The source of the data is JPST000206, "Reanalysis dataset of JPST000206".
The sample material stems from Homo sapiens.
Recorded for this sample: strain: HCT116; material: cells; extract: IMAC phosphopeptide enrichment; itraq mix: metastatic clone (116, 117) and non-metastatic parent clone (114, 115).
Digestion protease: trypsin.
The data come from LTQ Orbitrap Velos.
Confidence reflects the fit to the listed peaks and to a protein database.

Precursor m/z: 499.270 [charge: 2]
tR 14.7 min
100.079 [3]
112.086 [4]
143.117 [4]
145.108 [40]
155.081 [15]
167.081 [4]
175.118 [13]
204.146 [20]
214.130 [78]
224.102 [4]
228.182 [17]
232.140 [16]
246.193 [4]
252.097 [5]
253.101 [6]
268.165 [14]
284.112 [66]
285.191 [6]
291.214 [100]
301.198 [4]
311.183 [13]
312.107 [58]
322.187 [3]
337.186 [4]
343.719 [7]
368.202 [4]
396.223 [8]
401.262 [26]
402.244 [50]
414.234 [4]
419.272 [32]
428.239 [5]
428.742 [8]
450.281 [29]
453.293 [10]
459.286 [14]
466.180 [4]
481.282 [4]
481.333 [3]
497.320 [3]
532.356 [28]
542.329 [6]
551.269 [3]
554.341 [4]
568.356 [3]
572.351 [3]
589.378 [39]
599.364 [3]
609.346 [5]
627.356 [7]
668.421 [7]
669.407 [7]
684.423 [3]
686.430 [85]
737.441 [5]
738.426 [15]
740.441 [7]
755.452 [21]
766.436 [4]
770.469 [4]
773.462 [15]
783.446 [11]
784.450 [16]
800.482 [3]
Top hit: [iTRAQ4plex]-S[Phospho]PGALGK[iTRAQ4plex]
Estimated probability: 70%
Also possible: -
Matched peaks:
100.079 [3] [?]
112.086 [4] [?]
143.117 [4] [?]
145.108 [40] [tag ion]
155.081 [15] [internal-PG]
167.081 [4] [?]
175.118 [13] [?]
204.146 [20] [?]
214.130 [78] [?]
224.102 [4] [?]
228.182 [17] [?]
232.140 [16] [?]
246.193 [4] [?]
252.097 [5] [?]
253.101 [6] [?]
268.165 [14] [?]
284.112 [66] [a1]
285.191 [6] [?]
291.214 [100] [y1]
301.198 [4] [?]
311.183 [13] [b2-98]
312.107 [58] [b1]
322.187 [3] [?]
337.186 [4] [?]
343.719 [7] [y6(2+)]
368.202 [4] [b3-98]
396.223 [8] [internal-PGALG]
401.262 [26] [?]
402.244 [50] [?]
414.234 [4] [?]
419.272 [32] [?]
428.239 [5] [?]
428.742 [8] [?]
450.281 [29] [prec-98(2+)]
453.293 [10] [?]
459.286 [14] [?]
466.180 [4] [b3]
481.282 [4] [?]
481.333 [3] [?]
497.320 [3] [?]
532.356 [28] [y4]
542.329 [6] [?]
551.269 [3] [?]
554.341 [4] [?]
568.356 [3] [?]
572.351 [3] [y5-17]
589.378 [39] [y5]
599.364 [3] [?]
609.346 [5] [b6-98]
627.356 [7] [?]
668.421 [7] [?]
669.407 [7] [y6-17]
684.423 [3] [?]
686.430 [85] [y6]
737.441 [5] [?]
738.426 [15] [?]
740.441 [7] [?]
755.452 [21] [?]
766.436 [4] [?]
770.469 [4] [?]
773.462 [15] [?]
783.446 [11] [?]
784.450 [16] [?]
800.482 [3] [?]